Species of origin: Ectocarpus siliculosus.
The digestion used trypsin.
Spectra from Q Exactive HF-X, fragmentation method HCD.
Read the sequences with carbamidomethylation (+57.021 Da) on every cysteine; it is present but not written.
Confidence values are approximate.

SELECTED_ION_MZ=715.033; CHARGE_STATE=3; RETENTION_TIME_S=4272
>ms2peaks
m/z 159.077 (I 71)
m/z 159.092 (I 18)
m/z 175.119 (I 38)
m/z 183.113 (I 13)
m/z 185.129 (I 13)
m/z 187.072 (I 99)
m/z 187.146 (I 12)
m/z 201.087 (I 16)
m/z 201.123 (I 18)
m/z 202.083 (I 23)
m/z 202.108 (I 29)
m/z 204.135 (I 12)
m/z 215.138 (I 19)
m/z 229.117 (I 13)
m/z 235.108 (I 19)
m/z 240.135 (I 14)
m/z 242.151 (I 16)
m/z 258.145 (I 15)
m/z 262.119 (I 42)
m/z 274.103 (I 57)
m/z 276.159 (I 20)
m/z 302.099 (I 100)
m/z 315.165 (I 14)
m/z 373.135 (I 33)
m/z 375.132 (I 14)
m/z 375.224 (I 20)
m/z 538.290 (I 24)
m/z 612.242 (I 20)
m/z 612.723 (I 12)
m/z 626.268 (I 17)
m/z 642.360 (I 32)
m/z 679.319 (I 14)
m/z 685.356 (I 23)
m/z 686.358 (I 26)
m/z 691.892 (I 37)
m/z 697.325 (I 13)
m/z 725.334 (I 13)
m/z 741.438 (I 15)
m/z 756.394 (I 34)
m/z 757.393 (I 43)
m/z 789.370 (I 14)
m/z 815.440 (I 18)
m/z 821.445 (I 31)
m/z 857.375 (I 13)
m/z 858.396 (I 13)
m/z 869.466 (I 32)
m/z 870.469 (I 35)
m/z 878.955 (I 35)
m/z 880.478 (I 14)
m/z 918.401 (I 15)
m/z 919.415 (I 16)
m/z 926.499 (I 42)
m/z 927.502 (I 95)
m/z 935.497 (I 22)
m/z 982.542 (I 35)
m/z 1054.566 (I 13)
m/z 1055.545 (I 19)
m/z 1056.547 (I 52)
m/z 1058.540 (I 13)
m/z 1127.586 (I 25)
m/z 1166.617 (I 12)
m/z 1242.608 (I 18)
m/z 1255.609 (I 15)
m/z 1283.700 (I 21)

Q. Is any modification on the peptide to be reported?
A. No modification to report.

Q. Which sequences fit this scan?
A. SGELDCVVSTIISNHDKLR (confidence 0.99)

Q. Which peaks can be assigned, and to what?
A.
b3+ 274.103
y16-H2O++ 926.499
y1+ 175.119
y12++ 691.892
y15++ 878.955
y7+ M+1 870.469
y8+ 982.542
y7+ 869.466
y11++ 642.360
y14++ 821.445
y16++ 935.497
y11+ 1283.700
y13++ 741.438
int. DCV 375.132
int. ISN 315.165

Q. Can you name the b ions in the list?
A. b3.

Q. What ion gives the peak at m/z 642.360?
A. At m/z 642.360 the ion is y11++, which denotes the last 11 residues (STIISNHDKLR), charge 2+.